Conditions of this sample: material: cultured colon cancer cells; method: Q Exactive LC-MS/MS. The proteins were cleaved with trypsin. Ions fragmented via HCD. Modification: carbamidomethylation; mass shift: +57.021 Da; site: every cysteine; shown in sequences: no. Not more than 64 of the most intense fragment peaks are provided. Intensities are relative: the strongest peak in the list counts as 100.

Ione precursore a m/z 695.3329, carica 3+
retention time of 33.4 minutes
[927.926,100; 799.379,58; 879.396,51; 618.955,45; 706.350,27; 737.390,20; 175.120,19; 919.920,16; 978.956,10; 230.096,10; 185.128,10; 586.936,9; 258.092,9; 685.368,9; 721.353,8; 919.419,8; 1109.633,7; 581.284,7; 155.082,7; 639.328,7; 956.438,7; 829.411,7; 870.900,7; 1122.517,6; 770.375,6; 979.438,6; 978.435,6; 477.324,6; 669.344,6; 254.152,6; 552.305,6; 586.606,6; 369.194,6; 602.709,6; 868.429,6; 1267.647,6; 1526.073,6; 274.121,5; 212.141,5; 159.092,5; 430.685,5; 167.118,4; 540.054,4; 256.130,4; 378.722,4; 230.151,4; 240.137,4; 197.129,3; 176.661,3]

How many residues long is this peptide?
A total of 17 residues.

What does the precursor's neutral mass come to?
2082.977 Da, obtained as 3 × (m/z − 1.00728).

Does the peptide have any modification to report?
The answer is no.

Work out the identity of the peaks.
  175.12 y1+
  581.28 y4+
  737.39 y5+
  369.19 y5++
  1267.65 y9+
  706.35 y11++
  799.38 y13++
  879.40 y14++
  927.93 y15++
  618.96 y15+++
  978.44 y16++
  230.15 b2+
  1122.52 y8-NH3+
  870.90 y14-NH3++
  919.42 y15-NH3++
  212.14 b2-H2O+
  230.10 internal PC-CO
  258.09 internal PC
  159.09 imm(W)
  919.92 y15-NH3++ 13C

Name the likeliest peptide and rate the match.
KTPCGEGSKTWDRFQMR - 99%